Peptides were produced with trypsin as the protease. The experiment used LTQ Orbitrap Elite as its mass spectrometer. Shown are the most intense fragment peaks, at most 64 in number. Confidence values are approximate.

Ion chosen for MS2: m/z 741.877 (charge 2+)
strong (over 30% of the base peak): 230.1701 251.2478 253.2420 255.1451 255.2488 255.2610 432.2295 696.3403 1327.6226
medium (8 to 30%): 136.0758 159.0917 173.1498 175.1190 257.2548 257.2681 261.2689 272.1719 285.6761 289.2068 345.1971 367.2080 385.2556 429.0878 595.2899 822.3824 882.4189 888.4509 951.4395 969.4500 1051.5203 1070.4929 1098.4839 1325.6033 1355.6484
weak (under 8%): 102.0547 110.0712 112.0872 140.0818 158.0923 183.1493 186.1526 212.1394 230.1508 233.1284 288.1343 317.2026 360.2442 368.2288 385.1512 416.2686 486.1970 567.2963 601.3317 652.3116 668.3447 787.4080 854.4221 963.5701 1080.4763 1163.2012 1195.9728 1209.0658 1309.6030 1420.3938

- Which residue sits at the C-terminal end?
  It is arginine (R).

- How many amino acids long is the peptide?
  Its length is 10 residues.

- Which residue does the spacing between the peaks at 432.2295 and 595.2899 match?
  For a gap of 163.0604, the match is tyrosine (Y), with residue mass 163.0633.

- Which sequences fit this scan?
  (tmt)-SDYTWSELPR
Probability: 99%
Could also be: none in contention

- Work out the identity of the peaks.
  102.0547: immonium E, 112.0872: immonium R-NH3, 136.0758: immonium Y, 158.0923: y1-NH3, 159.0917: immonium W, 175.1190: y1, 230.1701: tag ion, 255.1451: y2-NH3, 272.1719: y2, 289.2068: a1, 317.2026: b1, 368.2288: y3-NH3, 385.2556: y3, 432.2295: b2, 567.2963: a3, 595.2899: b3, 601.3317: y5, 668.3447: a4, 696.3403: b4, 787.4080: y6, 854.4221: a5, 882.4189: b5, 888.4509: y7, 951.4395: b6-H2O, 969.4500: b6, 1051.5203: y8, 1070.4929: a7, 1080.4763: b7-H2O, 1098.4839: b7

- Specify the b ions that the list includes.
  b1, b2, b3, b4, b5, b6 and b7.

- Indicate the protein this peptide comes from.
  Sushi domain-containing protein (A0A3Q2FN06), residues 243 to 252.

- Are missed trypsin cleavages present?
  Missed sites: 0.

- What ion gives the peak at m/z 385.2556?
  The signal at m/z 385.2556 corresponds to y3, namely the last 3 residues (LPR), charge 1+.